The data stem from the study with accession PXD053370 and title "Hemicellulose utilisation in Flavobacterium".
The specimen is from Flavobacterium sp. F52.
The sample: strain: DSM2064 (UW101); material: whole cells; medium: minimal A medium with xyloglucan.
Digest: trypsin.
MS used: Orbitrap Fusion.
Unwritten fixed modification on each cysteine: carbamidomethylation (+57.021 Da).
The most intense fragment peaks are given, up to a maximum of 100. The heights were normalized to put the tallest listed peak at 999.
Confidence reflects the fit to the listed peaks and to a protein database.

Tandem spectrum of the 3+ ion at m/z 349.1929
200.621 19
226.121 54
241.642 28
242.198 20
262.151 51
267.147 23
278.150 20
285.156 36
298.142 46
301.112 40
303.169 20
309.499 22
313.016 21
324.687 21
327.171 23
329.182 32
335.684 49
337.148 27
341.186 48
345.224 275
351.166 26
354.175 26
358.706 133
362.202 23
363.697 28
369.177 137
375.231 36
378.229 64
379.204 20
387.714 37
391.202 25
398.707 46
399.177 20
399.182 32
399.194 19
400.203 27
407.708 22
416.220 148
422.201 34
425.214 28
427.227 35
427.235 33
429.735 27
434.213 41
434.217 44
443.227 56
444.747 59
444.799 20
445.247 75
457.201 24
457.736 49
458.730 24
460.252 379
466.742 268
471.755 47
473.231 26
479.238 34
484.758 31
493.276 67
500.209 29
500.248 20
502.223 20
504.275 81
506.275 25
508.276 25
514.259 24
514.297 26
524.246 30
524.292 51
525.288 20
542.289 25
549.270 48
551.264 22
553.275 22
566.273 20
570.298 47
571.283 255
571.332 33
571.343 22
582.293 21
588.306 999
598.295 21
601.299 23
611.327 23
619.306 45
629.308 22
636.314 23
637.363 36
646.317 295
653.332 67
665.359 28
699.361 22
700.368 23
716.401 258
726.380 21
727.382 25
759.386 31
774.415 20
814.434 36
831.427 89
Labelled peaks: y3 +GIR at 345.22; y4 +D at 460.25; y5 +Q at 588.31; y6 +K at 716.40; y6^2+ at 358.71; y7 +D at 831.43; y7^2+ at 416.22; y8^2+ +T at 466.74; y4-17 at 443.23; y5-18 at 570.30; y5-17 at 571.28; y7-17^2+ at 407.71; y8-18^2+ at 457.74; b8-18^2+ at 427.23; internal QDG at 301.11; internal TDKQ at 473.23
Best hit: ITDKQDGIR
Estimated confidence: confident, 99%
Precursor error: +0.5 ppm; Explained intensity: 50%